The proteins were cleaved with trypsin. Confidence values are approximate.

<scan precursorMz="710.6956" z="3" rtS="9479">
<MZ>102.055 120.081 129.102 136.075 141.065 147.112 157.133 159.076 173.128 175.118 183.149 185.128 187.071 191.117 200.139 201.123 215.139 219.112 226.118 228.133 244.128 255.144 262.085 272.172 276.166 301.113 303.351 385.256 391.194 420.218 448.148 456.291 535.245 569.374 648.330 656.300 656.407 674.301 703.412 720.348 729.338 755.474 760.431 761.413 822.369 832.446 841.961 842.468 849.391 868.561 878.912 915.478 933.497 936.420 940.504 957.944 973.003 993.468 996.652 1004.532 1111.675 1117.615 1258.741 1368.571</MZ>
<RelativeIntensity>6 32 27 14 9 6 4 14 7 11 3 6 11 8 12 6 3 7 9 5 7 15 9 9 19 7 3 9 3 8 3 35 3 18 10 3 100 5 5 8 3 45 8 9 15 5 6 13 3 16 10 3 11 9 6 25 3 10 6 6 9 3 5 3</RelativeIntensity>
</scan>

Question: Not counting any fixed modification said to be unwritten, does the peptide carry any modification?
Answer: Yes; oxidation on M4.

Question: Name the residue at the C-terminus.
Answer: Arginine, R.

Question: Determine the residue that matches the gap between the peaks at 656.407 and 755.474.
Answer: The distance between the peaks is 99.067, which fits the residue mass of valine (V), 99.068.

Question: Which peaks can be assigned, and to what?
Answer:
y1 175.118
y2 272.172
y3 385.256
y4 456.291
y5 569.374
y6 656.407
y7 755.474
y8 868.561
y9 996.652
y10 1111.675
y11 1258.741
y12++ 703.412
y13++ 760.431
y14++ 841.961
y15++ 915.478
b2 187.071
b3 301.113
b4 448.148
y2-NH3 255.144
a2 159.076
internal IA-CO 157.133
internal SI-CO 173.128
internal IA 185.128
internal SI 201.123
internal DK 244.128
internal NM[+15.9949] 262.085
internal FDK 391.194
imm E 102.055
imm F 120.081
imm Y 136.075

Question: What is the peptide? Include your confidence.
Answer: GENM[+15.9949]YNFFDKLVSIALPR
Estimated confidence: almost certain
Runners-up: nothing close

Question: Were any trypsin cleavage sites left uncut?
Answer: It contains 1, located after K10.

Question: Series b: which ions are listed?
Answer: b2, b3 and b4.

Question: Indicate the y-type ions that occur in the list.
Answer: y1, y2, y3, y4, y5, y6, y7, y8, y9, y10, y11, y12, y13, y14 and y15.

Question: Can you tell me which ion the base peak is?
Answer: m/z: 656.407 | Ion: y6 | Description: the last 6 residues (SIALPR), charge 1+